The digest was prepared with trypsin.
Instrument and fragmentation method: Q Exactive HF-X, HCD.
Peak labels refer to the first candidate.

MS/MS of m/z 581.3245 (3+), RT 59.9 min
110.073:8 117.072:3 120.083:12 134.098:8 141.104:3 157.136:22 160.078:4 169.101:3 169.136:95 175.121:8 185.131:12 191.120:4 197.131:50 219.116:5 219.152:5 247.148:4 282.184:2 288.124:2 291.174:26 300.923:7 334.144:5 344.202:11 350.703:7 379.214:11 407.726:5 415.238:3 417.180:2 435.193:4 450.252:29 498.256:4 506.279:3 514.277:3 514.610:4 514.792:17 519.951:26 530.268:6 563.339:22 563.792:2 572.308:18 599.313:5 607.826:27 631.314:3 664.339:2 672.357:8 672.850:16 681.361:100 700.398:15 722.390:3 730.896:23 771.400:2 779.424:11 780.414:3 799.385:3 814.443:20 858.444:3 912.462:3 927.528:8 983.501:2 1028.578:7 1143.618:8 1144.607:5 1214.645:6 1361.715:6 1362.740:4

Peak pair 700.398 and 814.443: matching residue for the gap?
The spacing of 114.045 matches asparagine (N), whose residue mass is 114.043.

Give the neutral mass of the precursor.
Taking the proton mass 1.00728 off the m/z and then multiplying by 3 gives 1740.952 Da.

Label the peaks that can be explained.
immonium H	110.073
immonium F	120.083
int(AP-CO)	141.104
a2	157.136
int(AP)	169.101
int(PV-CO)	169.136
y1	175.121
b2	185.131
int(FA-CO)	191.120
int(PV)	197.131
int(FA)	219.116
int(VF-CO)	219.152
int(VF)	247.148
b3	282.184
int(ADT)	288.124
int(FAD)	334.144
int(PVF)	344.202
y6(2+)	350.703
y3	379.214
y7(2+)	407.726
int(APVF)	415.238
int(FADT)	435.193
y4	450.252
y9-NH3(2+)	506.279
y9(2+)	514.792
y14(3+)	519.951
int(PVFAD)	530.268
y5	563.339
y10-NH3(2+)	563.792
y10(2+)	572.308
y11-NH3(2+)	599.313
y11(2+)	607.826
int(PVFADT)	631.314
y12-H2O(2+)	672.357
y12-NH3(2+)	672.850
y12(2+)	681.361
y6	700.398
y13-NH3(2+)	722.390
y13(2+)	730.896
y14(2+)	779.424
y7	814.443
y8	927.528
y9	1028.578
y11	1214.645
y12	1361.715

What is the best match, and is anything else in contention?
LAPVFADTLNHLAGFR
Confidence: almost certain, 99%
Other possibilities: none in contention